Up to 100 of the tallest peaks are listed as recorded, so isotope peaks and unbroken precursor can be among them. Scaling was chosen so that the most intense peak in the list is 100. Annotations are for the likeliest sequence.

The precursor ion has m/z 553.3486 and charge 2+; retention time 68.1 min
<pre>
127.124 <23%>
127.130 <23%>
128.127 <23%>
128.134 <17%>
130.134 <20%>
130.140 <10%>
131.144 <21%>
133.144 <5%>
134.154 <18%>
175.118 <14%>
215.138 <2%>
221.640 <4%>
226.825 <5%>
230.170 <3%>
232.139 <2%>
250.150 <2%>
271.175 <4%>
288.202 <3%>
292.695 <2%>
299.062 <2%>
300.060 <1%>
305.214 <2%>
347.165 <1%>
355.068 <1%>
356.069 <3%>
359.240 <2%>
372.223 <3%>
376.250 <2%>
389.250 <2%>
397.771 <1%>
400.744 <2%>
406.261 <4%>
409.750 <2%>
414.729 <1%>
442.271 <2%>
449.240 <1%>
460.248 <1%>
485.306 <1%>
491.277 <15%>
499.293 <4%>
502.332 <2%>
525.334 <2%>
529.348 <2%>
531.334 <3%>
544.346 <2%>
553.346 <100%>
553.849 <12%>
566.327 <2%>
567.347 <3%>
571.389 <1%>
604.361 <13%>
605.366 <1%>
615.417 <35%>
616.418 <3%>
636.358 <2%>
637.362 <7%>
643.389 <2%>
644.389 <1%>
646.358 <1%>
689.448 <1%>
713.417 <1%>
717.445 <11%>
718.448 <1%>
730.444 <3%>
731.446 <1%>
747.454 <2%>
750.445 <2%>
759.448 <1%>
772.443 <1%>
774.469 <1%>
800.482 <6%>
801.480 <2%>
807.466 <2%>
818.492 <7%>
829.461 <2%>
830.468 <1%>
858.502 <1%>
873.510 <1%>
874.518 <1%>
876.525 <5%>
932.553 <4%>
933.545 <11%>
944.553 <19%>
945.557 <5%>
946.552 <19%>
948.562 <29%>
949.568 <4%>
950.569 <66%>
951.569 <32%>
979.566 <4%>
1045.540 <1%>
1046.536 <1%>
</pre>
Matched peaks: reporter at 127.124 | reporter at 127.130 | reporter at 128.127 | reporter at 128.134 | reporter at 130.134 | reporter at 130.140 | reporter at 131.144 | reporter at 133.144 | reporter at 134.154 | y1+ at 175.118 | y2-NH3+ at 271.175 | y2+ at 288.202 | whole tag at 305.214 | y3-NH3+ at 372.223 | b1+ at 376.250 | y3+ at 389.250 | y4-NH3+ at 485.306 | b2+ at 491.277 | y4+ at 502.332 | precursor-H2O++ at 544.346 | precursor++ at 553.346 | precursor++ isotope at 553.849 | b3+ at 604.361 | b3+ isotope at 605.366 | y5+ at 615.417 | y5+ isotope at 616.418 | a4+ at 689.448 | y6-NH3+ at 713.417 | b4+ at 717.445 | b4+ isotope at 718.448 | y6+ at 730.444 | y6+ isotope at 731.446 | b5-H2O+ at 800.482 | b5-H2O+ isotope at 801.480 | b5+ at 818.492
Leading candidate: [TMTpro]-ADLLTLR, probability 99%
Modified residues: a TMTpro tag on the N-terminus; Elemental formula: C43[13C]7H89N11[15N]2O14; Calculated monoisotopic mass: 1104.6827 Da; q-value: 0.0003; Order not fixed by the main ion series: none

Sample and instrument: Digestion enzyme: trypsin. Instrument = Orbitrap Fusion Lumos.